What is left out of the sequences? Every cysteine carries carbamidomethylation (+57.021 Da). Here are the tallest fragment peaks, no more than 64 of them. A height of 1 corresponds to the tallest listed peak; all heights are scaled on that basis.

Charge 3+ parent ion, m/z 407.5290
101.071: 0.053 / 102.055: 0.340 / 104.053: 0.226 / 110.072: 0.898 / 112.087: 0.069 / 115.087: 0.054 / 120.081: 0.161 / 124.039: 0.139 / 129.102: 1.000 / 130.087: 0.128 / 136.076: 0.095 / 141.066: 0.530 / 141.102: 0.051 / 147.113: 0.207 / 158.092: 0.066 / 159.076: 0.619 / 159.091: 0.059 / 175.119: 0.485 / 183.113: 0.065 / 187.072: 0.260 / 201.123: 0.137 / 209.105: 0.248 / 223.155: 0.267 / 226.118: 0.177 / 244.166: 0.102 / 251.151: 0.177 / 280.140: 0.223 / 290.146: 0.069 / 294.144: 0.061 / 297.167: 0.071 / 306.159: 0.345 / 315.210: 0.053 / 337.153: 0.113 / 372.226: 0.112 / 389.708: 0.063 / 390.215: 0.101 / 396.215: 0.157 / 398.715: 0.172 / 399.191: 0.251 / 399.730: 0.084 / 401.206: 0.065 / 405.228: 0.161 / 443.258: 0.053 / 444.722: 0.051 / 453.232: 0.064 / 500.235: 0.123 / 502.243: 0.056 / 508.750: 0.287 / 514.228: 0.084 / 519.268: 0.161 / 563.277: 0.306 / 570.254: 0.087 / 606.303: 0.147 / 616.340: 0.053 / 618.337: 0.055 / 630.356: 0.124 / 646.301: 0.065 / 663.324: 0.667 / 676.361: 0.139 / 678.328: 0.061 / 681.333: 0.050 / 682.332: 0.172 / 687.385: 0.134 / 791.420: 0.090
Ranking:
1. GEENKGSNVMR (prob. 0.99)
PTMs: none; Chemical formula: C47H81N17O19S; Calculated mass: 1219.5615 Da; Precursor error: +3.0 ppm; Explained intensity: 37%; Bond coverage: 9 of 10; Measured neutral mass: 1219.565 Da
Ions assigned: 102.055 imm E, 104.053 imm M, 112.087 imm R-NH3, 158.092 y1-NH3, 159.076 a2, 175.119 y1, 187.072 b2, 306.159 y2, 396.215 y7^2+, 405.228 y3, 444.722 y8-NH3^2+, 453.232 y8^2+, 502.243 y4-NH3, 508.750 y9-H2O^2+, 519.268 y4, 606.303 y5, 646.301 y6-NH3, 663.324 y6, 791.420 y7

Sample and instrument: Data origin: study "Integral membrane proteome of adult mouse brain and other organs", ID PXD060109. Organism(s): Mus musculus. Proteolysis: trypsin.